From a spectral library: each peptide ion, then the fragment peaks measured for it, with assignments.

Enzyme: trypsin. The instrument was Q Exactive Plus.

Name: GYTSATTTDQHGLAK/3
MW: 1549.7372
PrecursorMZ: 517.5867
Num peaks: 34
110.071 4 H immonium
129.102 20 y_1-H2O
130.086 26 y_1-NH3
131.081 3 internal-SA-CO
136.076 100 Y immonium
143.081 4
147.113 17 y_1
157.097 5
159.076 4 internal-SA
161.092 6 internal-TS-CO
171.076 20 internal-TS-H2O
173.092 4 internal-AT
175.108 10 internal-TT-CO
185.092 12 internal-TT-H2O
189.087 6 internal-TS
193.097 98 a_2
203.102 5 internal-TT
218.149 6 y_2
221.091 23 b_2
224.103 3
242.113 15 internal-TSA-H2O
260.124 4 internal-TSA
308.167 3
343.162 5
388.255 19 y_4
525.314 12 y_5
636.345 4 y_6-NH3
653.369 4 y_6
753.354 4
768.397 15 y_7
831.487 5
869.446 27 y_8
970.504 20 y_9
1071.544 12 y_10
Estimated confidence: almost certain